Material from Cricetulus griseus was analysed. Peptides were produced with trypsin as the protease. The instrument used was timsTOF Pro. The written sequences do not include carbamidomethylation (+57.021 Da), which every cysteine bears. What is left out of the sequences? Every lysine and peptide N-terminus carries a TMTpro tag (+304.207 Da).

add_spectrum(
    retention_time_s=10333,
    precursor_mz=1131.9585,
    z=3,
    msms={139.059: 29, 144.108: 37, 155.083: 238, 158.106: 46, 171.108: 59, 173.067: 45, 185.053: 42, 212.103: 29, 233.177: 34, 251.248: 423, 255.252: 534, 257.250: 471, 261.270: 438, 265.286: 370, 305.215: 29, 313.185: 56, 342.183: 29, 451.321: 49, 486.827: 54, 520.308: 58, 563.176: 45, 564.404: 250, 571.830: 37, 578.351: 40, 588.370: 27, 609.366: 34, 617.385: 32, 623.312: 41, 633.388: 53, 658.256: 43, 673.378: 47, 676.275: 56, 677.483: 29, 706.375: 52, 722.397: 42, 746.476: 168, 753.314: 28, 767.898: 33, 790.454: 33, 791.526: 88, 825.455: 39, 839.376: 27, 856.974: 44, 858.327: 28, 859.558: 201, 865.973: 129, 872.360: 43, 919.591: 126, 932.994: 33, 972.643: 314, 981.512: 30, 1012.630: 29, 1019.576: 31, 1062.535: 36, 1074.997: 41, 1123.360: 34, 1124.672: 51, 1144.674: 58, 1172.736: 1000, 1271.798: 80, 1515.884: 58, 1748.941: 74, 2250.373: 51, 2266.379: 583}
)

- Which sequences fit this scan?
  TNILLLGDSMGDLTMADGVPGVQNILK
Chance of being right: 0.99
Other candidates: none

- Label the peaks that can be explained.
  1172.736 y8, 972.643 b6, 564.404 y2, 859.558 b5, 746.476 b4, 919.591 y5, 791.526 y4, 1271.798 y9, 1748.941 b14, 1144.674 b8, 520.308 b2, 633.388 b3, 451.321 y1, 578.351 y8-NH3(2+), 677.483 y3, 1012.630 b7-NH3, 305.215 intact tag

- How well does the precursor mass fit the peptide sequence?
  The error is -0.2 ppm, given a calculated m/z of 1131.9588.

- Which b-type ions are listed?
  b2, b3, b4, b5, b6, b8 and b14.

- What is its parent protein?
  5'-nucleotidase (Nt5c3b, G3HLV2), residues 223 to 249 (shared; other genes: 1).

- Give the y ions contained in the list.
  y1, y2, y3, y4, y5, y8 and y9.